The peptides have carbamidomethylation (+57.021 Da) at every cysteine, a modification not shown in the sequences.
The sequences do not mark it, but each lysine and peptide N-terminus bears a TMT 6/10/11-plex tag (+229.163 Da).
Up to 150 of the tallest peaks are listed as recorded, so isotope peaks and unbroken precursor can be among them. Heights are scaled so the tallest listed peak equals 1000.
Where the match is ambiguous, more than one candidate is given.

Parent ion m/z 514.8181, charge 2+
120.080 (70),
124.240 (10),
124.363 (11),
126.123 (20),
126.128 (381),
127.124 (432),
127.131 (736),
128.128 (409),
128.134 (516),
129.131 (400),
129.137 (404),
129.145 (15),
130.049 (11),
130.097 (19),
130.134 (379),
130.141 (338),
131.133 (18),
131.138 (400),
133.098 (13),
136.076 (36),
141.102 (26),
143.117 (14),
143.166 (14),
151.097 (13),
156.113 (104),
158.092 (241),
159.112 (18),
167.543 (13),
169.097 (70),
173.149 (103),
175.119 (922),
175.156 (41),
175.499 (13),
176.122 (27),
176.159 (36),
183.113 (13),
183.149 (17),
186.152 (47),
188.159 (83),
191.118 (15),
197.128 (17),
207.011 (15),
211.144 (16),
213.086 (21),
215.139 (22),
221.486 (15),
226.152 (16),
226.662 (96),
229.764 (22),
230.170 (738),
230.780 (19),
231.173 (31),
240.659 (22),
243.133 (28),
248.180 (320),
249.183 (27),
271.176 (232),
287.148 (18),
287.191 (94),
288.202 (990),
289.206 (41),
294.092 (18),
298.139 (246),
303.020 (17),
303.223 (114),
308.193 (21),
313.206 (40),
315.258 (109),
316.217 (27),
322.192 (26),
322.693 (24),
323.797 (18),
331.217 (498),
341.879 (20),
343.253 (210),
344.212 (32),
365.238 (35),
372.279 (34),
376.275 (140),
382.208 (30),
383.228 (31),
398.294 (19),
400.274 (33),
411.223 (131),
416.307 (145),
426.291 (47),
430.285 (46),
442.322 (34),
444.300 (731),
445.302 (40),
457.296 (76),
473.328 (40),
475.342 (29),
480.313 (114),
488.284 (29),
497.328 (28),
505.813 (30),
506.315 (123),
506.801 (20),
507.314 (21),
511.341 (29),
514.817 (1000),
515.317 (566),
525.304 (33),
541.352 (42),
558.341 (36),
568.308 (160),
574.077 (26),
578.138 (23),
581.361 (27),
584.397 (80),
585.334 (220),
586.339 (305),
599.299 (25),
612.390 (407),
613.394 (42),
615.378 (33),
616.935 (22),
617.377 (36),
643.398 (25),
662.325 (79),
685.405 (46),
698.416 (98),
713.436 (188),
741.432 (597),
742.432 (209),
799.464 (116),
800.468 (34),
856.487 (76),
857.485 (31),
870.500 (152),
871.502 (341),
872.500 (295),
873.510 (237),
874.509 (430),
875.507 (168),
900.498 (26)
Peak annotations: parent++ 514.817 | y2 288.202 | y1 175.119 | tag ion 230.170 | reporter 127.131 | b2 444.300 | b5 741.432 | parent++ 13C 515.317 | reporter 128.134 | b1 331.217 | reporter 127.124 | reporter 128.128 | b4 612.390 | reporter 129.137 | reporter 129.131 | reporter 131.138 | reporter 126.128 | reporter 130.134 | reporter 130.141 | int PAE 298.139 | y1-NH3 158.092 | y2-NH3 271.176 | y5 585.334 | b5 13C 742.432 | a5 713.436 | y5-NH3 568.308 | a2 416.307 | int LPAE 411.223 | a1 303.223 | y6 698.416 | a4 584.397 | int PA 169.097 | b2-H2O 426.291 | b4 13C 613.394 | b3 541.352 | y2 13C 289.206 | b2 13C 445.302 | tag ion 13C 231.173 | parent-H2O++ 505.813 | y4 488.284 | int EL 243.133 | y1 13C 176.122 | int PA-CO 141.102 | int EL-CO 215.139 | reporter 126.123 | reporter 131.133 | int LP-CO 183.149 | int LP 211.144 | reporter 129.145
Best hit: TLPAELR (99%)
Molecular formula: C43[13C]4H82N11[15N]O13 | Calculated mass: 1027.6229 Da | Matched intensity: 71%

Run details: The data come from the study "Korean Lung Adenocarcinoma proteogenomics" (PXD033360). The sample was sourced from Homo sapiens. Experimental condition: material: lung tissue; clinical group: never-smoker lung adenocarcinoma without EGFR or ALK alteration; extract: tryptic peptides, high-pH reversed-phase fraction, global proteome; fraction: 16. The proteins underwent trypsin digestion. Fragmentation was carried out by HCD, with Q Exactive as the instrument.